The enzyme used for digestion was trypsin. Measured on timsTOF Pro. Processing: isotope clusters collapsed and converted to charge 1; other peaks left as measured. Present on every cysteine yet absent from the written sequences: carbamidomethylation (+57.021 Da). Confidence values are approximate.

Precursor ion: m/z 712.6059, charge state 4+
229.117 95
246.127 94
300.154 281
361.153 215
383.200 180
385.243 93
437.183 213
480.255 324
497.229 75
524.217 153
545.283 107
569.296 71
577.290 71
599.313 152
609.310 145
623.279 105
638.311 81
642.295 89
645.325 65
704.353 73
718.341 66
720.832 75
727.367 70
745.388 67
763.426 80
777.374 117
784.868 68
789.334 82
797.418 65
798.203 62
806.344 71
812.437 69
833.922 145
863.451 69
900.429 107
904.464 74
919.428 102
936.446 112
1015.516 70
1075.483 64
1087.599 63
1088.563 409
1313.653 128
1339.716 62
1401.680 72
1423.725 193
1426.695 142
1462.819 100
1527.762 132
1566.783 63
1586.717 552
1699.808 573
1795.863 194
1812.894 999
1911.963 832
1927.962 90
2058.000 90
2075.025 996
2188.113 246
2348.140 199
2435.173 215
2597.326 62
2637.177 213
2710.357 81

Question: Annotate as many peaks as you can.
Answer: {"y3": 383.200, "y4": 480.255, "y7": 863.451, "y9": 1088.563, "y12": 1426.695, "y13": 1586.717, "y14": 1699.808, "y15": 1812.894, "y16": 1911.963, "y17": 2075.025, "y18": 2188.113, "y19": 2348.140, "y20": 2435.173, "b2": 229.117, "b3": 300.154, "b8": 936.446, "y13-18^2": 784.868, "y15-17": 1795.863, "y17-17": 2058.000, "b6-18": 642.295, "internal LSC": 361.153, "internal CLY": 437.183, "internal SCLY": 524.217, "internal PQVFH": 609.310}

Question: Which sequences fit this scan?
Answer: IDALSCLYVILCNHSPQVFHPHVQ
Probability: 0.99

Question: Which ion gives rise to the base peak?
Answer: m/z: 1812.894 | Ion: y15 | Description: the last 15 residues (ILCNHSPQVFHPHVQ), charge 1+

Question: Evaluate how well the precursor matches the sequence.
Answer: The m/z calculates to 712.6072, so the error is -1.8 ppm.